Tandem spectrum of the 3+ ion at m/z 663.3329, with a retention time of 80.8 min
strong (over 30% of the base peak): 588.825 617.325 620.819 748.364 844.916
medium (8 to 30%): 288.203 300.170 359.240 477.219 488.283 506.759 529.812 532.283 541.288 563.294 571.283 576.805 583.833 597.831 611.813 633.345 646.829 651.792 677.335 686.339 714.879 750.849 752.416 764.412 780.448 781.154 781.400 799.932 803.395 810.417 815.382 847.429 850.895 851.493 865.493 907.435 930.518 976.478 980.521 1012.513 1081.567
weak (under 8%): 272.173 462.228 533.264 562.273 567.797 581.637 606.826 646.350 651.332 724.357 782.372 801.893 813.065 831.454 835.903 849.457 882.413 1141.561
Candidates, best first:
- LWSGREPSVEVMEEALR [confident]
Formula: C86H138N24O28S
Calculated monoisotopic mass: 1986.9833 Da
Intensity explained: 49%
Labelled peaks: a2 272.173 | y2 288.203 | b2 300.170 | y3 359.240 | y4 488.283 | b9++ 506.759 | b10-H2O++ 562.273 | b10++ 571.283 | b11-H2O++ 611.813 | y5 617.325 | b11++ 620.819 | b12-H2O++ 677.335 | b12++ 686.339 | y6 748.364 | b14++ 815.382 | y15-H2O++ 835.903 | y15++ 844.916 | y7 847.429 | b15++ 850.895 | b16++ 907.435 | y8 976.478 | b9 1012.513 | b10 1141.561

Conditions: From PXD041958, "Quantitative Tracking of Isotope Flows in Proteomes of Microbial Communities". Recorded for this sample: organism: acid mine drainage microbial community; material: biofilm; time: time point 0; setting: laboratory bioreactor, 40 °C, aerobic. The enzyme used for digestion was trypsin. Spectra were recorded on LTQ Orbitrap Velos using CID fragmentation.